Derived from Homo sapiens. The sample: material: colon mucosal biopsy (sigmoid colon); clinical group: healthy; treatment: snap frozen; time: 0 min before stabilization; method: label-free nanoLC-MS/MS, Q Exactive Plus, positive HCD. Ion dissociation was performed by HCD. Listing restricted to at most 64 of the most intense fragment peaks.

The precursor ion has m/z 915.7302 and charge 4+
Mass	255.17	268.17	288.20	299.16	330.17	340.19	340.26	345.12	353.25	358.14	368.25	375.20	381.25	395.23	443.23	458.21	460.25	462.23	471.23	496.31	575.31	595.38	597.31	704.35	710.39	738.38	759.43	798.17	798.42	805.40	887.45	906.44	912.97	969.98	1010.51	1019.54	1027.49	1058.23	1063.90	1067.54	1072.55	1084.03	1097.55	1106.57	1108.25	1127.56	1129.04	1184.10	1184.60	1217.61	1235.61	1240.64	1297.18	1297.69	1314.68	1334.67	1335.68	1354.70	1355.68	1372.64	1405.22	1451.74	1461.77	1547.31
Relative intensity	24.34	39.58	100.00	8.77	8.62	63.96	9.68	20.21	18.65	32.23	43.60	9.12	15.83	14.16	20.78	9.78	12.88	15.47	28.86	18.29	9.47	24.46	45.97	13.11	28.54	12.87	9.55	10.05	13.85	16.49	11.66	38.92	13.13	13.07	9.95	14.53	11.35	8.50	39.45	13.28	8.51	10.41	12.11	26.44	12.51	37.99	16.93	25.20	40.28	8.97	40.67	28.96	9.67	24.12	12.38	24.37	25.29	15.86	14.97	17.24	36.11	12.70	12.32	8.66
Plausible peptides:
1. LPEMPGLITDILLSLDDRFLYFSNWLHGDLR (99%)
Calculated monoisotopic mass: 3658.8858 Da
Share of listed intensity explained: 59%
Source protein: Methanethiol oxidase (SELENBP1, Q13228)
Taxon: Homo sapiens
Precursor neutral mass: 3658.892 Da
Residues the ladder does not order: P2-E3, P5-L7, D17-L20, Y21-F22, N24-W25, G28-D29, L30-R31
Fragment matches:
int. PGL: 268.17
y2: 288.20
y5(2+): 299.16
int. ITD: 330.17
b3: 340.19
int. ILL: 340.26
int. PEM: 358.14
int. PGLI: 381.25
a4: 443.23
y4: 460.25
b4: 471.23
y5: 597.31
y11(2+): 704.35
y6: 710.39
b7: 738.38
y30(4+): 887.45
y15(2+): 969.98
y8: 1010.51
y16(2+): 1027.49
y27(3+): 1063.90
b10: 1067.54
y17(2+): 1084.03
y9: 1097.55
y18(2+): 1127.56
y19(2+): 1184.10
y19(2+)+i: 1184.60
y20(2+): 1240.64
y21(2+): 1297.18
y21(2+)+i: 1297.69
y22(2+): 1354.70
y23(2+): 1405.22
y24(2+): 1461.77